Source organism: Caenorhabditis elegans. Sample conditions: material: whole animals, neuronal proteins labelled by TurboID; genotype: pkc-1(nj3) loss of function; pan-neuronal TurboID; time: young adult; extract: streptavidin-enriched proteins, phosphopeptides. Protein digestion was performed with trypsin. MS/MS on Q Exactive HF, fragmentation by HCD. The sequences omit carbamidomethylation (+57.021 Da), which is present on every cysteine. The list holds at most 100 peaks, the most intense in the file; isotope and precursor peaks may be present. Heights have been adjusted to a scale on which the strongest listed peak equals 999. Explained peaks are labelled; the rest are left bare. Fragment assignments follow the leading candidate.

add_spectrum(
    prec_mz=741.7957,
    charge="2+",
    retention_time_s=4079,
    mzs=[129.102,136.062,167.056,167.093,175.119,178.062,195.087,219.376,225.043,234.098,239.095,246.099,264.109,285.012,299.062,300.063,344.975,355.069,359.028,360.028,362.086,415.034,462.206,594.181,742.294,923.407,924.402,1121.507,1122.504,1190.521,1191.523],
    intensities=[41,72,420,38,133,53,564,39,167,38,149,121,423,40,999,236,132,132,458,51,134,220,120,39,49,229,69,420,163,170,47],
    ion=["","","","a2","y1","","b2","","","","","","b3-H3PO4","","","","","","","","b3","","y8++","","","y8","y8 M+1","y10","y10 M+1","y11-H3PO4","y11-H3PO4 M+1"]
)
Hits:
  GHS(ph)PTPGQYMGDR [0.90]
Molecular formula: C58H88N19O23PS; Monoisotopic mass: 1481.5759 Da; Precursor error: +0.7 ppm; Matched intensity: 42%; Bond coverage: 4 of 12; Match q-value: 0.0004; Protein match: RRM domain-containing protein (rsp-8, Q9XTZ2); Protein positions: 157-169; Observed mass: 1481.577 Da; Order not fixed by the main ion series: G1-H2, P4-T5, P6-D12